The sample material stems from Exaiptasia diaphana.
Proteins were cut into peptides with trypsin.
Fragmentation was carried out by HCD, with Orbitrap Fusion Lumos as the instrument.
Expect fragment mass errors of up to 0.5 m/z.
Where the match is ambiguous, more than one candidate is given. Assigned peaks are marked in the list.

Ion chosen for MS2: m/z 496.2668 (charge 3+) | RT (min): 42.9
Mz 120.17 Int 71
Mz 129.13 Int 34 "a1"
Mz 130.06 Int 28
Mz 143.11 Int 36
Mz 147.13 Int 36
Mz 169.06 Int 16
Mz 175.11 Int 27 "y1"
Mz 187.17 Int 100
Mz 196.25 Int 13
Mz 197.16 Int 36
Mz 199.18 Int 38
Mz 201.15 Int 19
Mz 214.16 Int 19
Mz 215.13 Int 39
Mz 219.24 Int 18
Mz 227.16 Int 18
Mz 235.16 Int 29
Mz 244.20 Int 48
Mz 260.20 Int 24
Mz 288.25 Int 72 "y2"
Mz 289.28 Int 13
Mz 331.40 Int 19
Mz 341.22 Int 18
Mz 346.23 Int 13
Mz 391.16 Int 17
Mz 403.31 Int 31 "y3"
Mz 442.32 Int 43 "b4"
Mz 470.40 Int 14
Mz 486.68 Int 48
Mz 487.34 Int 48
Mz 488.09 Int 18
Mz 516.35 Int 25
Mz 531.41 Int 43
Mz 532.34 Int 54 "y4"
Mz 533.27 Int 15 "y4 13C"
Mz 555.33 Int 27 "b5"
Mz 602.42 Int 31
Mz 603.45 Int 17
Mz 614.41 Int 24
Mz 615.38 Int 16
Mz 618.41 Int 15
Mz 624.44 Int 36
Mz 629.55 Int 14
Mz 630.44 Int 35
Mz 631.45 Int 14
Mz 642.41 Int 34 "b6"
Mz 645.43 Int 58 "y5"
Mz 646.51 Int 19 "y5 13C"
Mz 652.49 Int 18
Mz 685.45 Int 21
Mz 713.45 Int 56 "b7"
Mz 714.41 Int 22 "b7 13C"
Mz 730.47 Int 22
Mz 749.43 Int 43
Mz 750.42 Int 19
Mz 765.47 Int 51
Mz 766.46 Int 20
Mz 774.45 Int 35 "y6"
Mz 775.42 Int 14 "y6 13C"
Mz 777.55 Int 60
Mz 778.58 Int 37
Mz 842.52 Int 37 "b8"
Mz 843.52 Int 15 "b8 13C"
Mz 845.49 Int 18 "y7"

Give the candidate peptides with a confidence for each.
RVGELSAELEDLR [0.99]

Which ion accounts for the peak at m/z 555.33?
m/z 555.33 = b5; the first 5 residues (RVGEL), charge 1+.

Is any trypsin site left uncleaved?
n = 1; after R1.

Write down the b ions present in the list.
b4, b5, b6, b7 and b8.

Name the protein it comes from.
Myosin heavy chain (A0A913XA98), residues 1663 to 1675; the same sequence is also encoded elsewhere (other genes: 1).